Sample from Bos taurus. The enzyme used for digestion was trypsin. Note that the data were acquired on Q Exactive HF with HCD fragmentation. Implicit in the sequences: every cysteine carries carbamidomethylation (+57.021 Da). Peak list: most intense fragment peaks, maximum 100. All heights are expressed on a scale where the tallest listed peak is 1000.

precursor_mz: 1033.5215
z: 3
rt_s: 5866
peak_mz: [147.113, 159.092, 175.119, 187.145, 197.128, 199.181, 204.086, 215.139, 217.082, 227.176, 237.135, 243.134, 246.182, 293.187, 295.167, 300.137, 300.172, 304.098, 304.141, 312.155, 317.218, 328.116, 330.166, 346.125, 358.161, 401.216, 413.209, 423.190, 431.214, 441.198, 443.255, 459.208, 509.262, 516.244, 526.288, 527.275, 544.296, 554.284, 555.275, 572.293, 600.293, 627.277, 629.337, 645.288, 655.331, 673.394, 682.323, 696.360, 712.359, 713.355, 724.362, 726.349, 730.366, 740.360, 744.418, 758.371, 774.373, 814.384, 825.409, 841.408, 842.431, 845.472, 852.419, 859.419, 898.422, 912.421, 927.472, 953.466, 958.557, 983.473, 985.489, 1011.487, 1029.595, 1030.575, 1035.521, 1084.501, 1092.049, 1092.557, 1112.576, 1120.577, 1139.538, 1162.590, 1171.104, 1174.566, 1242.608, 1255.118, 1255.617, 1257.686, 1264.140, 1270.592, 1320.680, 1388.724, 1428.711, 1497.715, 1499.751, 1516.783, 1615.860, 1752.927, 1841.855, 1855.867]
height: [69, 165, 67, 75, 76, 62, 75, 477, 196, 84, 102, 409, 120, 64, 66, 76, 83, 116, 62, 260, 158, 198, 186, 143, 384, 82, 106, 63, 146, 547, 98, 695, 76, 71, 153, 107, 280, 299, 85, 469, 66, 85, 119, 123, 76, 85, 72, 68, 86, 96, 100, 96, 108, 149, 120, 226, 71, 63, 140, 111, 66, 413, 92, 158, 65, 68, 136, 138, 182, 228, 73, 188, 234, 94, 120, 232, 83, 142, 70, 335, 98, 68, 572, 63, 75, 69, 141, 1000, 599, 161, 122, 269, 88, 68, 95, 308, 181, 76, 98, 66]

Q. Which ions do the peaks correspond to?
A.
| m/z | ion |
|---|---|
| 1257.69 | y(12) |
| 459.21 | b(4) |
| 1264.14 | y(23)(2+) |
| 1171.10 | y(22)(2+) |
| 441.20 | b(4)-H2O |
| 215.14 | a(2) |
| 572.29 | b(5) |
| 845.47 | y(8) |
| 243.13 | b(2) |
| 358.16 | b(3) |
| 1120.58 | y(21)(2+) |
| 1516.78 | y(14) |
| 554.28 | b(5)-H2O |
| 544.30 | a(5) |
| 1388.72 | y(13) |
| 1029.60 | y(10) |
| 758.37 | b(6) |
| 328.12 | int(EDT-H2O) |
| 217.08 | int(DT) |
| 330.17 | a(3) |
| 958.56 | y(9) |
| 1615.86 | y(15) |
| 159.09 | Imm-W |
| 859.42 | b(7) |
| 317.22 | y(3) |
| 740.36 | b(6)-H2O |
| 431.21 | a(4) |
| 346.13 | int(EDT) |
| 1092.56 | y(20)(2+)+i |
| 1255.62 | y(23)-NH3(2+) |
| 927.47 | y(17)(2+) |
| 1320.68 | y(24)(2+) |
| 1035.52 | y(19)(2+) |
| 246.18 | y(2) |
| 744.42 | y(7) |
| 841.41 | b(7)-H2O |
| 237.14 | int(HV) |
| 1841.86 | b(16) |
| 1499.75 | y(14)-NH3 |
| 1428.71 | y(26)(2+) |
| 673.39 | y(6) |
| 300.17 | int(LW) |
| 1092.05 | y(20)(2+) |
| 401.22 | int(TLW) |
| 1752.93 | y(16) |
| 300.14 | int(PMA) |
| 516.24 | int(DTLW) |
| 1112.58 | b(10)-H2O |
| 1255.12 | y(23)-H2O(2+) |
| 147.11 | y(1) |
| 1162.59 | y(22)-NH3(2+) |
| 898.42 | b(8)-H2O |

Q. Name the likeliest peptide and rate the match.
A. LEDTLWTGLTDTHVQMPMAITAENLAVK
Assignment confidence: 99%